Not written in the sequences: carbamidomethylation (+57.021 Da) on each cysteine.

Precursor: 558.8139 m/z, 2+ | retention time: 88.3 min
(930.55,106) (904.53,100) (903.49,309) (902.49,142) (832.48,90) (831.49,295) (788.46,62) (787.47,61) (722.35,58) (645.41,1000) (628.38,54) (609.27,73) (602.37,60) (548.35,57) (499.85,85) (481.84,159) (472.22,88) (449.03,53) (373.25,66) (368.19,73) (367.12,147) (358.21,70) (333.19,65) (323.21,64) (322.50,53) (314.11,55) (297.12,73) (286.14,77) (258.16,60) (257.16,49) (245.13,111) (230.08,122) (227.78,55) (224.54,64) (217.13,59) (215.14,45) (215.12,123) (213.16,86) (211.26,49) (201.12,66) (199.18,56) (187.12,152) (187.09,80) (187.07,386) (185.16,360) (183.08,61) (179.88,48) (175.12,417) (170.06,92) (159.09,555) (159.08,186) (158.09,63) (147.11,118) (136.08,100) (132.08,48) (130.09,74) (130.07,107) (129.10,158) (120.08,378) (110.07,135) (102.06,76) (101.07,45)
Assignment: GEVWPFLLR 99%
Monoisotopic mass: 1115.6128 Da; Mass error: +0.4 ppm; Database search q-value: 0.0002; Protein: TBC1 domain family member 16 (TBC1D16, Q8TBP0); Neutral mass: 1115.613 Da
Assigned peaks:
(930.55,106) [y7] (904.53,100) [unassigned] (903.49,309) [unassigned] (902.49,142) [unassigned] (832.48,90) [unassigned] (831.49,295) [y6] (788.46,62) [unassigned] (787.47,61) [unassigned] (722.35,58) [unassigned] (645.41,1000) [y5] (628.38,54) [y5-NH3] (609.27,73) [unassigned] (602.37,60) [unassigned] (548.35,57) [y4] (499.85,85) [unassigned] (481.84,159) [unassigned] (472.22,88) [b4] (449.03,53) [unassigned] (373.25,66) [unassigned] (368.19,73) [unassigned] (367.12,147) [unassigned] (358.21,70) [unassigned] (333.19,65) [unassigned] (323.21,64) [y5++] (322.50,53) [unassigned] (314.11,55) [unassigned] (297.12,73) [unassigned] (286.14,77) [b3] (258.16,60) [unassigned] (257.16,49) [unassigned] (245.13,111) [internal-PF] (230.08,122) [unassigned] (227.78,55) [unassigned] (224.54,64) [unassigned] (217.13,59) [internal-PF-CO] (215.14,45) [unassigned] (215.12,123) [unassigned] (213.16,86) [unassigned] (211.26,49) [unassigned] (201.12,66) [unassigned] (199.18,56) [unassigned] (187.12,152) [unassigned] (187.09,80) [unassigned] (187.07,386) [b2] (185.16,360) [unassigned] (183.08,61) [unassigned] (179.88,48) [unassigned] (175.12,417) [y1] (170.06,92) [unassigned] (159.09,555) [imm(W)] (159.08,186) [a2] (158.09,63) [y1-NH3] (147.11,118) [unassigned] (136.08,100) [unassigned] (132.08,48) [unassigned] (130.09,74) [unassigned] (130.07,107) [unassigned] (129.10,158) [unassigned] (120.08,378) [imm(F)] (110.07,135) [unassigned] (102.06,76) [imm(E)] (101.07,45) [unassigned]

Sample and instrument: Sample: Homo sapiens. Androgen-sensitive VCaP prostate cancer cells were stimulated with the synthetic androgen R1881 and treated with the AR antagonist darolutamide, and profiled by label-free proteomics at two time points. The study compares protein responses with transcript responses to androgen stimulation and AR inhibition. Conditions of this sample: strain: VCaP; material: prostate cancer cell line. Protease: trypsin. The mass spectrometer used was Q Exactive Plus, with HCD as the fragmentation method.